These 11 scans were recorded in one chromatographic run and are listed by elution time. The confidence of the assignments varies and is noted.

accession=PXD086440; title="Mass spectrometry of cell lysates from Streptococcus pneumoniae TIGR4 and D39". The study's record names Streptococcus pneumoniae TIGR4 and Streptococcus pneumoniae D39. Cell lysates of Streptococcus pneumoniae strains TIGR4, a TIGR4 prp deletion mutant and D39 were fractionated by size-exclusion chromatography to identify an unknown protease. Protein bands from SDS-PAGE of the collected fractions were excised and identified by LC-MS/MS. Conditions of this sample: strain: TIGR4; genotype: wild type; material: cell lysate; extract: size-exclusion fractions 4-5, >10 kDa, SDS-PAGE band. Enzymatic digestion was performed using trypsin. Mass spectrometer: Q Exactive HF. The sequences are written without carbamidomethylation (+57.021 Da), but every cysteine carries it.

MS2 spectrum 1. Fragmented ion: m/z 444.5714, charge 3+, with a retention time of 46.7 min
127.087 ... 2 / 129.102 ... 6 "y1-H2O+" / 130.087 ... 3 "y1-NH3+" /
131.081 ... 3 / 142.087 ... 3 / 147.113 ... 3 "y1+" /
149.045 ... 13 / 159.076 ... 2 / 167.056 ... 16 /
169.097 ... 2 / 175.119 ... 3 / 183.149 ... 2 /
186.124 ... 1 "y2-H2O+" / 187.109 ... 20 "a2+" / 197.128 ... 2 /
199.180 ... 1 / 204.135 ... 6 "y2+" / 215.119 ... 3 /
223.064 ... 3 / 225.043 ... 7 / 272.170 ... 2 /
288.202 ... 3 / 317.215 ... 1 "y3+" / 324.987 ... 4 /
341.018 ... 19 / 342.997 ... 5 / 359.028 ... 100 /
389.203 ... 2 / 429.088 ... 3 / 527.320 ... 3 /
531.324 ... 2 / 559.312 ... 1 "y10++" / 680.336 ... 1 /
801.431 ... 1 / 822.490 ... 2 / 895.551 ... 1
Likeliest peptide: DVSAEM[Oxidation]RPIIGK
How sure: 90%
Intensity explained: 17%
Protein match: Phenylalanine--tRNA ligase alpha subunit (pheS, Q04LU1)

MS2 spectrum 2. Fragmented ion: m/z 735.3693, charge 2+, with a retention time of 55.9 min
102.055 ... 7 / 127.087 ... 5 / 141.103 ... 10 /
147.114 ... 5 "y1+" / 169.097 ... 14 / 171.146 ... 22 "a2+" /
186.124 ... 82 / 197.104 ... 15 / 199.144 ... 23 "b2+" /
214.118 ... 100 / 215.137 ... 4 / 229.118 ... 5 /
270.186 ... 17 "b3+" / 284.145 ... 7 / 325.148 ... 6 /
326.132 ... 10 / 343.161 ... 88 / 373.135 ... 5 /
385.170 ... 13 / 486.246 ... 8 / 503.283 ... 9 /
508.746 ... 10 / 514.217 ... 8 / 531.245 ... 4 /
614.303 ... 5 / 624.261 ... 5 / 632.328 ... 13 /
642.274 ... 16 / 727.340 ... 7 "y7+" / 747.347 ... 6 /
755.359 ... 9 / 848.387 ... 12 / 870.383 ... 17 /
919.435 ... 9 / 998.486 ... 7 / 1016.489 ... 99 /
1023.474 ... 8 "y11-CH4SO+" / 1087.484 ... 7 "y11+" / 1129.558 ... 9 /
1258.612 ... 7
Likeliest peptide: VVALSTGDM[Oxidation]GFSAAK
How sure: 90%
Intensity explained: 12%
Protein match: Serine--tRNA ligase (serS, Q97SG0)
Further peaks fit a co-eluting peptide: NVEIPATDEQLDK, 2+, precursor 736.37. Ions: b2+ 214.118, b3+ 343.161, y4+ 503.283, y5+ 632.328, y9+ 1016.489

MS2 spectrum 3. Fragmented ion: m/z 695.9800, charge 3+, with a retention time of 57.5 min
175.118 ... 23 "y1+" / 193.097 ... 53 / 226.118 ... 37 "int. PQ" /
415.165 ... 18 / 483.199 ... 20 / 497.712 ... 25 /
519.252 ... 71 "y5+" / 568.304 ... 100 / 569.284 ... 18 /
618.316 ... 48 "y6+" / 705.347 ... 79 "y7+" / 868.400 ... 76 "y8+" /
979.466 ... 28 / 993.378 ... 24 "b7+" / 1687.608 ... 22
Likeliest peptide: FM[Oxidation]HHYNFPQYSVGETGR
How sure: 90%
Intensity explained: 56%
Protein match: Polyribonucleotide nucleotidyltransferase (pnp, Q04LT4)

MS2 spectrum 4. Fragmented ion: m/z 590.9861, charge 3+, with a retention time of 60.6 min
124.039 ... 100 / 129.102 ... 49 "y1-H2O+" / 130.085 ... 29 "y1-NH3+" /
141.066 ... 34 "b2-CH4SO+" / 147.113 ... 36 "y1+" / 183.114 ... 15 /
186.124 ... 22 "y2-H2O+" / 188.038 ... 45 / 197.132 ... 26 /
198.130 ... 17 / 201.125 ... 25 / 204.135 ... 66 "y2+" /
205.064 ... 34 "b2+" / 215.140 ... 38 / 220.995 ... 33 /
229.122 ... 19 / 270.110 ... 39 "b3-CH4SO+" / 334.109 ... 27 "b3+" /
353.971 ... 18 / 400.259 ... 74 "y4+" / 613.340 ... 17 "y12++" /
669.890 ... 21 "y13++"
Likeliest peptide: GM[Oxidation]EVLDTGRPISVPVGK
How sure: 90%
Intensity explained: 57%
Protein match: ATP synthase subunit beta (atpD, Q04HT9)

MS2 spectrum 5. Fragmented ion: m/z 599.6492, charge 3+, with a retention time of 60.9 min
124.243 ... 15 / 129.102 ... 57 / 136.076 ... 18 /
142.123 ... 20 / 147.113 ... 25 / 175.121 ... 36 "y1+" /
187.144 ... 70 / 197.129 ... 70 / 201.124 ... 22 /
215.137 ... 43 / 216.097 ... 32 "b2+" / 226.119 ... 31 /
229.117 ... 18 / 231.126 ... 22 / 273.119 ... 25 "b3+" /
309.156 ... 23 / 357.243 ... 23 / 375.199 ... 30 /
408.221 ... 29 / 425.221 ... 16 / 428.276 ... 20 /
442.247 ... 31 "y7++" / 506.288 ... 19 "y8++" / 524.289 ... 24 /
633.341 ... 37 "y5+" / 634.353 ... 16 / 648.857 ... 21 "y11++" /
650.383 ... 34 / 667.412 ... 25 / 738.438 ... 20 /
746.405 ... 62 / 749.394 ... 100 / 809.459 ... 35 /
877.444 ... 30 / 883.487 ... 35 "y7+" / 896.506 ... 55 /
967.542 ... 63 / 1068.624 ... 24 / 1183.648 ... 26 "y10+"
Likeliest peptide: SQGVEIGDKHIEVMVR
How sure: 99%
Intensity explained: 20%
Protein match: DNA-directed RNA polymerase subunit beta' (rpoC, Q04IK7)

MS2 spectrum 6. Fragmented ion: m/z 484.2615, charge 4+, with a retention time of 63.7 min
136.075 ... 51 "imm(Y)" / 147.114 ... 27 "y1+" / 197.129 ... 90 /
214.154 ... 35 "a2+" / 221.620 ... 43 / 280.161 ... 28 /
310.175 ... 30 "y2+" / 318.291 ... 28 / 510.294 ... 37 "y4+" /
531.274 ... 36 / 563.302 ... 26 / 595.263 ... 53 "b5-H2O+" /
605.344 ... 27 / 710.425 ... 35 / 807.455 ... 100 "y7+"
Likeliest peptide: QLSM[Oxidation]HIAAMKPTVLSYK
How sure: 40%
Not ruled out: QISM[Oxidation]HIAAMKPTVLSYK (40%); QLSMHIAAM[Oxidation]KPTVLSYK (10%)

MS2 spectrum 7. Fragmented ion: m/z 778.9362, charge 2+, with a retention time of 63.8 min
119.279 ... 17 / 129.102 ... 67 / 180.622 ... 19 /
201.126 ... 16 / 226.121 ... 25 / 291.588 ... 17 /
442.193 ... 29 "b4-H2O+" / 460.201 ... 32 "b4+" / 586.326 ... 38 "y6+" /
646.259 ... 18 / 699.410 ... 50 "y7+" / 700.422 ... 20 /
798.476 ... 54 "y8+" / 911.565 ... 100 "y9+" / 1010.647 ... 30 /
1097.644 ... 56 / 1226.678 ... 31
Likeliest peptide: SDKESVLVLGSGPIR
How sure: 90%
Intensity explained: 49%
Protein match: Carbamoyl phosphate synthase large chain (carB, Q04K48)

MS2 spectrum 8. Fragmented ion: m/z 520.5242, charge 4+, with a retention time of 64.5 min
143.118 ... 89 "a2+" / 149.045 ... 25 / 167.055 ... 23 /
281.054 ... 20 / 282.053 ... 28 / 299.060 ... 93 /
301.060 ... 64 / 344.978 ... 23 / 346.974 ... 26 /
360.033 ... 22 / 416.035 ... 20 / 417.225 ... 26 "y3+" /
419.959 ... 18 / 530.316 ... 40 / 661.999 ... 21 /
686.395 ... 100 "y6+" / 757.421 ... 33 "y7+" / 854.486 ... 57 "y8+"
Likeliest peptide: GIGGEHGIDKFNPAGVIQNR
How sure: 60%
Not ruled out: another sequence or form (40%)

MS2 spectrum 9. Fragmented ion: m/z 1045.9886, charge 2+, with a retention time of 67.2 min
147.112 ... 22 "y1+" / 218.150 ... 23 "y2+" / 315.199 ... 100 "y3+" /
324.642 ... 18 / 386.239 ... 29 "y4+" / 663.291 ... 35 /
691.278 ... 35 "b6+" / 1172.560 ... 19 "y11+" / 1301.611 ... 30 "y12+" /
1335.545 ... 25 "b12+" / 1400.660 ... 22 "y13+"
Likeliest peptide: DGSFFHVETGEELEQAPAK
How sure: 90%
Intensity explained: 85%
Protein match: Leucine--tRNA ligase (leuS, Q97SS0)

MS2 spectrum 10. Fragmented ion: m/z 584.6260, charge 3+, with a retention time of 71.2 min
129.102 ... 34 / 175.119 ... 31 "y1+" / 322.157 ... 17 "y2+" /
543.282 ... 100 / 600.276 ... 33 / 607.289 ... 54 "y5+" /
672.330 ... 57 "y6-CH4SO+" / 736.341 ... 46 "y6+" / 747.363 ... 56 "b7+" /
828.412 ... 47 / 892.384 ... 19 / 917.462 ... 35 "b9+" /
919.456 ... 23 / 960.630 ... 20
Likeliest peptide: KADLGDFLGVEGEVM[Oxidation]R
How sure: 90%
Intensity explained: 52%
Protein match: Lysine--tRNA ligase (lysS, Q04LI2)

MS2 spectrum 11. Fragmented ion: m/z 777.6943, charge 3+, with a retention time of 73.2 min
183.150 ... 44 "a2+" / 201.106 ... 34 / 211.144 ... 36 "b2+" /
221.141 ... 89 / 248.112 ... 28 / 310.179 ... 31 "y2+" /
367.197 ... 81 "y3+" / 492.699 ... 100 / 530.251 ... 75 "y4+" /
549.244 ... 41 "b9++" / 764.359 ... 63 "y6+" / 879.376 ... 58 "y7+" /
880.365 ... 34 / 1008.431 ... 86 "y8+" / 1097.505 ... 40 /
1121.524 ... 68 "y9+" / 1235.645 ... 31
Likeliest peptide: LPMVDHM[Oxidation]QEIIEDAYYGYK
How sure: 65%
Not ruled out: LPM[Oxidation]VDHMQEIIEDAYYGYK (30%)
Protein match: Aldehyde-alcohol dehydrogenase (adhE, A0A0H2ZM56)